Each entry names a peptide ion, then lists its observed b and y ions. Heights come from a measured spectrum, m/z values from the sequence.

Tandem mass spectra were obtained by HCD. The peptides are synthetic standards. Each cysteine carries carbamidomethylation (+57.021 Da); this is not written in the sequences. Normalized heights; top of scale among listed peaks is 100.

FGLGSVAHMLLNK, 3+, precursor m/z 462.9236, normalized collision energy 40
[147.113,100] <y1>
[205.097,74] <b2>
[261.156,89] <y2>
[374.240,16] <y3>
[378.215,25] <y6++>
[487.324,25] <y4>
[618.364,36] <y5>
[620.348,20] <y12++>
[755.423,20] <y6>
[826.460,27] <y7>
[1069.582,14] <y10>

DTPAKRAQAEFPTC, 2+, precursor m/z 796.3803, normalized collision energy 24
[179.048,13] <y1>
[217.082,2] <b2>
[280.096,5] <y2>
[314.135,1] <b3>
[377.149,100] <y3>
[385.172,2] <b4>
[513.267,1] <b5>
[524.217,25] <y4>
[534.775,2] <b10++>
[604.298,1] <y10++>
[608.309,10] <b11++>
[653.260,2] <y5>
[656.836,13] <b12++>
[669.368,2] <b6>
[688.343,44] <y12++>
[707.360,30] <b13++>
[724.297,3] <y6>
[738.867,51] <y13++>
[740.405,2] <b7>
[868.464,7] <b8>
[923.393,1] <y8>
[939.501,5] <b9>
[1068.543,18] <b10>
[1079.494,3] <y9>
[1207.589,1] <y10>
[1215.612,53] <b11>
[1375.679,3] <y12>
[1413.712,2] <b13>

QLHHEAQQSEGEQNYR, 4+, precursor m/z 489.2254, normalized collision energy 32
[169.595,1] <y2++>
[175.119,33] <y1>
[242.150,4] <b2>
[282.140,7] <b7+++>
[290.646,7] <y4++>
[323.159,1] <b5++>
[338.182,46] <y2>
[358.677,11] <b6++>
[379.209,6] <b3>
[422.707,45] <b7++>
[452.225,96] <y3>
[486.736,34] <b8++>
[516.268,5] <b4>
[530.252,16] <b9++>
[580.284,100] <y4>
[594.773,5] <b10++>
[623.284,11] <b11++>
[645.310,7] <b5>
[687.805,5] <b12++>
[709.326,11] <y5>
[716.347,17] <b6>
[766.348,55] <y6>
[844.406,24] <b7>
[895.390,7] <y7>
[972.465,7] <b8>
[982.422,2] <y8>
[1059.497,1] <b9>

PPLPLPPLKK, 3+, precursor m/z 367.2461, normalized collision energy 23
[147.113,5] <y1>
[195.113,1] <b2>
[243.176,6] <y4++>
[275.208,6] <y2>
[291.702,66] <y5++>
[308.197,29] <b3>
[388.292,5] <y3>
[396.771,3] <y7++>
[405.250,79] <b4>
[453.313,1] <y8++>
[485.345,95] <y4>
[501.839,7] <y9++>
[518.334,100] <b5>
[582.397,49] <y5>
[615.386,2] <b6>
[695.481,2] <y6>
[792.534,4] <y7>